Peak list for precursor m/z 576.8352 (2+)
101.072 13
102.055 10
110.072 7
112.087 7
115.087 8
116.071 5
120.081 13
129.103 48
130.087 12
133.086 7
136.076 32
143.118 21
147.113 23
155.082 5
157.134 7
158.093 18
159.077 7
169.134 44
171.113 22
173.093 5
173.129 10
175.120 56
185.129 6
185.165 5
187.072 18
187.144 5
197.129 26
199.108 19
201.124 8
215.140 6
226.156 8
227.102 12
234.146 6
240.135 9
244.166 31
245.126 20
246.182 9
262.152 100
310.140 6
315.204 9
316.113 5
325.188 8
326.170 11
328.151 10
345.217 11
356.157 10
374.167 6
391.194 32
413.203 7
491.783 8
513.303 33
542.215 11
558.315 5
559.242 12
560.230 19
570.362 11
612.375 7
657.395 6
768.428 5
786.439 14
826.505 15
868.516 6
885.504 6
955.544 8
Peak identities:
m/z 246.182: y(2) +KV
m/z 570.362: y(5) +PVQ
m/z 657.395: y(6) +S
m/z 786.439: y(7) +E
m/z 885.504: y(8) +V
m/z 491.783: y(9)++ +P
m/z 171.113: b(2) +AV
m/z 768.428: y(7)-H2O
m/z 143.118: a(2)
m/z 101.072: imm(Q)
m/z 102.055: imm(E)
Candidate: AVPVESPVQKV (90%)
Mods: none
Explained intensity: 13%
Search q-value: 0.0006
Protein: Adenosine 3'-phospho 5'-phosphosulfate transporter 1 (SLC35B2, Q8TB61)
Taxon: Homo sapiens
Order not fixed by the main ion series: A1-V2, P7-Q9, K10-V11

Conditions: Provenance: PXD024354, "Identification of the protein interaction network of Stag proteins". The specimen is from Homo sapiens. Sample details: strain: HCT116 RAD21-mAID-mClover OsTIR1; material: chromatin-bound protein immunoprecipitate. Proteins were subjected to digestion with trypsin. The spectra were recorded on Q Exactive. Charge deconvolution was applied to those fragments whose charge was readable.